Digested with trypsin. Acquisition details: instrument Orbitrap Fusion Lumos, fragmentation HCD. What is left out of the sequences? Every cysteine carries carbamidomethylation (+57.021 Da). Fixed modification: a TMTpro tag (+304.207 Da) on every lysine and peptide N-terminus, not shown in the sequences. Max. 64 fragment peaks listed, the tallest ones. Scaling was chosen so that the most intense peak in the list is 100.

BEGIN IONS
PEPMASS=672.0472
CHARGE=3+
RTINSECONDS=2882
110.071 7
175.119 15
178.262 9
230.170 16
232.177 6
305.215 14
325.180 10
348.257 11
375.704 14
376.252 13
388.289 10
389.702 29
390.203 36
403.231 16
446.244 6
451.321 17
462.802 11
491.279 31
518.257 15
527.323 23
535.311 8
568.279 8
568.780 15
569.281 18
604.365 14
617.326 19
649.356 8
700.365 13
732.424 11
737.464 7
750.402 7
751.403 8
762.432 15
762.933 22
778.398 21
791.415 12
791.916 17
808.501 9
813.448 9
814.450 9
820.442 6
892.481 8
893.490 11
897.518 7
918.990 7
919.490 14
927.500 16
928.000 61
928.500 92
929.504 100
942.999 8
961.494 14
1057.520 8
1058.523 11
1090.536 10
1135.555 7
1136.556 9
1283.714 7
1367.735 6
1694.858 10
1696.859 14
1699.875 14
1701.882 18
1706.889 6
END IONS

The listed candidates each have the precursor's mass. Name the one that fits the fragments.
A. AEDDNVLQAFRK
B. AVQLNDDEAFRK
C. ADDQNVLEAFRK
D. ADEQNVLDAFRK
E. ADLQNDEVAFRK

E
Number of matched b and y ions: 2 for A, 3 for B, 4 for C, 6 for D and 10 for E.

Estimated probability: 99%
Identified fragments: {"305.215": "intact tag", "348.257": "a1", "376.252": "b1", "451.321": "y1", "462.802": "y5^2+", "491.279": "b2", "527.323": "y6^2+", "604.365": "b3", "732.424": "b4", "737.464": "y3-NH3", "762.432": "y10^2+", "762.933": "y10^2+ 13C", "808.501": "y4-NH3", "961.494": "b6", "1090.536": "b7"}